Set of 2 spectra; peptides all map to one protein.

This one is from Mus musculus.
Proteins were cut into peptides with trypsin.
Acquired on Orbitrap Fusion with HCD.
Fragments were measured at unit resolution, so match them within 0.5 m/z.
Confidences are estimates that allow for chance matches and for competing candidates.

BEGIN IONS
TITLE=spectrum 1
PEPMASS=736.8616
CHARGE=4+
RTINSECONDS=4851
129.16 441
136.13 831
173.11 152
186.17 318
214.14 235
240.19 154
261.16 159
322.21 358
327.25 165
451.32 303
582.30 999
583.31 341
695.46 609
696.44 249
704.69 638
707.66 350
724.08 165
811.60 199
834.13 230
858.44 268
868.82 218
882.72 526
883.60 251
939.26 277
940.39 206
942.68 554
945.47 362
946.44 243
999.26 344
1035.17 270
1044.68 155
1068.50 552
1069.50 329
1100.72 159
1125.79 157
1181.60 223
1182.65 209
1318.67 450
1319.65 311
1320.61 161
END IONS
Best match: GDGNIRYYEISTEKPYLSYLMEFR 0.99
Interpreted peaks: 582.30: y4+, 136.13: Y immonium, 695.46: y5+, 1068.50: b9+, 882.72: y14++, 1318.67: y10+, 945.47: y7+, 322.21: y2+, 583.31: y4+ M+1, 1069.50: b9+ M+1, 1319.65: y10+ M+1, 451.32: y3+, 939.26: y15++, 1035.17: b18-H2O++, 858.44: y6+, 696.44: y5+ M+1, 946.44: y7+ M+1, 1181.60: b10+, 1182.65: b10+ M+1, 724.08: y11++ or y17+++, 1125.79: b19++, 173.11: b2+

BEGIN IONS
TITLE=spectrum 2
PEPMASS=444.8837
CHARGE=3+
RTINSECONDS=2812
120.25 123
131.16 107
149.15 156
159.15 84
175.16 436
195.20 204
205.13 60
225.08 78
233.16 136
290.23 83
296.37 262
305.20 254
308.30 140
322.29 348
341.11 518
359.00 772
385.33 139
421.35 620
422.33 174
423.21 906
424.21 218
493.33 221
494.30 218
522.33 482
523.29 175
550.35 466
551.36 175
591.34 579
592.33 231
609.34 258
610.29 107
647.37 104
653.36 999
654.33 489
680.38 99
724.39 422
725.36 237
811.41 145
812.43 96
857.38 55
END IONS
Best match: HGLDVSACEVFR 0.99
Interpreted peaks: 653.36: y5+, 423.21: b4+, 421.35: y3+, 591.34: b6-H2O+, 341.11: b7++, 654.33: y5+ M+1, 522.33: b5+, 550.35: y4+, 175.16: y1+, 724.39: y6+, 322.29: y2+, 296.37: b6-H2O++, 609.34: b6+, 305.20: b6++ or y2-NH3+, 725.36: y6+ M+1, 592.33: b6-H2O+ M+1, 424.21: b4+ M+1, 195.20: b2+, 523.29: b5+ M+1, 551.36: y4+ M+1, 422.33: y3+ M+1, 811.41: y7+, 308.30: b3+, 120.25: F immonium, 610.29: b6+ M+1, 680.38: b7+, 812.43: y7+ M+1, 290.23: b3-H2O+

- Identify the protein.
  Coronin-2B (Coro2b, Q8BH44).

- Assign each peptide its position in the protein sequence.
  GDGNIRYYEISTEKPYLSYLMEFR (291-314), HGLDVSACEVFR (328-339).

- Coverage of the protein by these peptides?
  36/480 residues (8%).